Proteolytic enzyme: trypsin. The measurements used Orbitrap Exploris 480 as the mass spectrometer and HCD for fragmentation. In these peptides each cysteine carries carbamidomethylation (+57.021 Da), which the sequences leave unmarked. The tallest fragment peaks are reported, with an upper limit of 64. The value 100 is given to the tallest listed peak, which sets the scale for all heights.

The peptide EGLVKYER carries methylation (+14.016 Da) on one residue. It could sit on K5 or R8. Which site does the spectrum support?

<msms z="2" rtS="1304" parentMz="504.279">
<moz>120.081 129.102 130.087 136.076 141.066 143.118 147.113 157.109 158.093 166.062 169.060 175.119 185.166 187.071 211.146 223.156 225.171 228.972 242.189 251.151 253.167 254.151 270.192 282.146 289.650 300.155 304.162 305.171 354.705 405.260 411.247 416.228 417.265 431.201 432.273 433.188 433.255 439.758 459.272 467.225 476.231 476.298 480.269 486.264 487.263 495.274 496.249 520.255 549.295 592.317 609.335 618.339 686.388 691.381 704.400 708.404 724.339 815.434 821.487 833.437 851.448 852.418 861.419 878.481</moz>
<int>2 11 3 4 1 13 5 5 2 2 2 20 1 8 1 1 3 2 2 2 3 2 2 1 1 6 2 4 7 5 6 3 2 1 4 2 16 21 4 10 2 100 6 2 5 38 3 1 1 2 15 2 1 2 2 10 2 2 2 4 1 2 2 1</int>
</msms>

y1 at 175.119, y3 at 467.225 and b7 at 833.437 can be explained by K5 but not by R8. The position is K5, as in EGLVK[Methyl]YER.

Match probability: 0.90
Peak labels: 495.274 (precursor-H2O(2+)), 439.758 (y7(2+)), 175.119 (y1), 609.335 (y4), 467.225 (y3), 708.404 (y5), 187.071 (b2), 354.705 (y5(2+)), 411.247 (y6(2+)), 300.155 (b3), 157.109 (y1-H2O), 833.437 (b7), 305.171 (y4(2+)), 136.076 (Imm-Y), 169.060 (b2-H2O), 815.434 (b7-H2O), 158.093 (y1-NH3), 304.162 (y2), 821.487 (y6), 704.400 (b6), 691.381 (y5-NH3), 282.146 (b3-H2O), 686.388 (b6-H2O)